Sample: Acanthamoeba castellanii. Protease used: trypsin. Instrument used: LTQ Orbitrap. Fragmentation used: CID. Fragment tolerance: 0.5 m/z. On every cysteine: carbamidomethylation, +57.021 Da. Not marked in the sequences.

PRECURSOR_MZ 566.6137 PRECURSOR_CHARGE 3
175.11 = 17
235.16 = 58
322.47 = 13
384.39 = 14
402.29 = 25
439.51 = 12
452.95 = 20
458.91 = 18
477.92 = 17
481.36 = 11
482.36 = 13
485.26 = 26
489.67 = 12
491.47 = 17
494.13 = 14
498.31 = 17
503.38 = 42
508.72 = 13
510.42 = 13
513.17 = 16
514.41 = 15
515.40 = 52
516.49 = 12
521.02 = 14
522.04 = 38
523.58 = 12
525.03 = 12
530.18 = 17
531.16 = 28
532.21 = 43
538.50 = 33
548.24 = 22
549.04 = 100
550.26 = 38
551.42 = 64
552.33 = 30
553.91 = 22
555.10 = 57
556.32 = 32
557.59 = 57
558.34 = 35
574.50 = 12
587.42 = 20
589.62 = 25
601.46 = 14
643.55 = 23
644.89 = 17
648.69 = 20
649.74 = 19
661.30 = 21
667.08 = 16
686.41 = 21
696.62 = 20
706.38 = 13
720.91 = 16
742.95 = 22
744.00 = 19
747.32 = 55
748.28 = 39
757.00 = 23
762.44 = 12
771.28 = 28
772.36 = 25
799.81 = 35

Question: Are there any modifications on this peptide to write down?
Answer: No, none.

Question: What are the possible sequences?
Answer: SVANMSLGGGYSATLNR
Confidence: 0.99
Also possible: none

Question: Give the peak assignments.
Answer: y1 175.11, y3 402.29, b5-H2O or y4-H2O 485.26, y10^2 498.31, y4 503.38, y11^2 555.10, y5 574.50, y6 661.30, b7-NH3 686.41, y14^2 720.91, b16^2 762.44

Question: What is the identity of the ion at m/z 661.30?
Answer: The signal at m/z 661.30 corresponds to y6, namely the last 6 residues (SATLNR), charge 1+.

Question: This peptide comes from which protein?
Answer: Peptidase S8 and S53 subtilisin kexin sedolisin, putative (ACA1_222700, L8GS49), residues 249 to 265.

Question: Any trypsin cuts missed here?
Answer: None present.

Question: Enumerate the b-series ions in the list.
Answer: b16.